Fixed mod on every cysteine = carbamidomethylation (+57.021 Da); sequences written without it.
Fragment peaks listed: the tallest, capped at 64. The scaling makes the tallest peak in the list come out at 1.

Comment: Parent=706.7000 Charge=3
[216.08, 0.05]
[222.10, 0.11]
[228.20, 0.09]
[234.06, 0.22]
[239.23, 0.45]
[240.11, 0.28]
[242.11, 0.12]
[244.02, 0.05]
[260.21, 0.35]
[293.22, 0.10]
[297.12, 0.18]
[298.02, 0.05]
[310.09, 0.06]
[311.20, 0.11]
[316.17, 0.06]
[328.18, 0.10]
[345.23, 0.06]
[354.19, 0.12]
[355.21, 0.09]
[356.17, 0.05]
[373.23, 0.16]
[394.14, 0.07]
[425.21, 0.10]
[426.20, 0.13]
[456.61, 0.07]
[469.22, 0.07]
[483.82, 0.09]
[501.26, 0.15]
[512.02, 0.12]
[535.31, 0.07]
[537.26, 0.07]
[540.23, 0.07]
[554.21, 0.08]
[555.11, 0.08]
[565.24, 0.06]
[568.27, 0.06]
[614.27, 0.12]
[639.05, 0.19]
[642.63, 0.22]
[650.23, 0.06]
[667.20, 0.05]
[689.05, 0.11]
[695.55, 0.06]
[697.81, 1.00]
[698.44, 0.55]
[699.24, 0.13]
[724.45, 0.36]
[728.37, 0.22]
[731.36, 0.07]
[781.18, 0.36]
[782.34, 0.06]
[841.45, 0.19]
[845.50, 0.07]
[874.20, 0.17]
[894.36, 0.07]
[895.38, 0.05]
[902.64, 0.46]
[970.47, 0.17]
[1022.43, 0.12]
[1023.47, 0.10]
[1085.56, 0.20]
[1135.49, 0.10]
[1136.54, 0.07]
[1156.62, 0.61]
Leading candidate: EGQGGELGINIRYPVTAESK
Est. probability: 99%
Formula: C91H148N26O32
Matched intensity: 28%
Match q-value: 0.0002
From protein: Putative dipeptidase YtjP (ytjP, O34944)
Location: 338-357
Residues whose order the peaks leave open: E1-Q3, N10-R12, P14-V15, T16-E18, S19-K20
Assignments:
- y_17++, 902.64
- y_13++, 724.45
- y_14++, 781.18
- b_8, 728.37
- y_2, 234.06
- b_9, 841.45
- b_3-H2O, 297.12
- y_16++, 874.20
- b_4-H2O, 354.19
- b_10-H2O++, 469.22
- y_15++, 845.50
- y_8, 894.36
- b_6-H2O, 540.23
- y_5, 535.31
- y_7, 731.36
- y_3-H2O, 345.23
- y_2-H2O, 216.08

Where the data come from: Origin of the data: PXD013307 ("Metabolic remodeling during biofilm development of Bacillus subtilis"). Taxonomy: Bacillus subtilis subsp. subtilis NCIB 3610 = ATCC 6051 = DSM 10. Peptides were generated by digestion with trypsin. Fragmented using HCD. Fragment m/z values are accurate only to about 0.5.